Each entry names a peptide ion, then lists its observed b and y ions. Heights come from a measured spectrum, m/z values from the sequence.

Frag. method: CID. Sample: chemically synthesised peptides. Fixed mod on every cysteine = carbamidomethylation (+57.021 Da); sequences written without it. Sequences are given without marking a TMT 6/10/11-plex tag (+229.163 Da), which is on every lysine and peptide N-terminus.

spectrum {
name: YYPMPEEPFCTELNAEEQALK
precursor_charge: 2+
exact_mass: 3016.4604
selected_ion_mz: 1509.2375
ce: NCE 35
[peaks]
489.36 <10> [y2]
556.30 <73> [b2]
560.40 <15> [y3]
653.35 <12> [b3]
688.46 <18> [y4]
784.39 <74> [b4]
817.50 <23> [y5]
881.44 <2> [b5]
939.98 <8> [y14++]
946.54 <21> [y6]
1010.49 <37> [b6]
1017.58 <37> [y7]
1117.55 <35> [y17++]
1131.62 <43> [y8]
1139.53 <84> [b7]
1183.07 <6> [y18++]
1231.59 <21> [y19++]
1236.58 <3> [b8]
1244.70 <42> [y9]
1313.12 <51> [y20++]
1373.75 <20> [y10]
1383.65 <12> [b9]
1474.80 <23> [y11]
1543.68 <5> [b10]
1634.83 <17> [y12]
1644.73 <4> [b11]
1773.77 <18> [b12]
1781.89 <8> [y13]
1878.95 <100> [y14]
1886.85 <9> [b13]
}

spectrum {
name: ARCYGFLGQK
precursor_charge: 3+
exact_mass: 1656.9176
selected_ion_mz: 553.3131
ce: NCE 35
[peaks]
229.16 <5> [b2++]
252.67 <2> [y2++]
281.18 <2> [y3++]
301.21 <2> [b1]
309.17 <7> [b3++]
337.72 <4> [y4++]
376.28 <55> [y1]
390.70 <7> [b4++]
411.26 <11> [y5++]
419.22 <18> [b5++]
457.31 <4> [b2]
492.75 <89> [b6++]
504.33 <23> [y2]
521.30 <7> [y7++]
549.29 <2> [b7++]
561.36 <100> [y3]
577.80 <32> [b8++]
641.83 <30> [b9++]
674.44 <32> [y4]
679.37 <5> [y9++]
821.51 <16> [y5]
837.42 <4> [b5]
878.53 <4> [y6]
984.49 <14> [b6]
1041.59 <4> [y7]
1097.58 <4> [b7]
1154.60 <4> [b8]
}

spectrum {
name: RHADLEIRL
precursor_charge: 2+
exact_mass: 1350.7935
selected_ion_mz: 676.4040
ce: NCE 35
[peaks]
288.20 <9> [y2]
355.20 <1> [b4++]
386.27 <8> [b1]
401.29 <41> [y3]
476.26 <2> [b6++]
523.33 <1> [b2]
530.33 <8> [y4]
532.81 <3> [b7++]
594.37 <6> [b3]
610.86 <51> [b8++]
643.41 <100> [y5]
709.39 <69> [b4]
758.44 <4> [y6]
822.48 <3> [b5]
829.48 <1> [y7]
951.52 <37> [b6]
966.54 <11> [y8]
1064.60 <3> [b7]
}

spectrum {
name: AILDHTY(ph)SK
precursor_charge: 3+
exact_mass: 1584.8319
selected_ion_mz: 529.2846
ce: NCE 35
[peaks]
301.21 <4> [b1]
376.28 <29> [y1]
390.23 <44> [b5++]
404.20 <100> [y4++]
414.29 <10> [b2]
440.76 <33> [b6++]
463.31 <88> [y2]
472.73 <49> [y5++]
562.27 <16> [b7++]
586.78 <3> [y7++]
605.79 <8> [b8++]
642.40 <76> [b4]
643.32 <28> [y8++]
706.34 <67> [y3]
779.46 <43> [b5]
807.39 <28> [y4]
}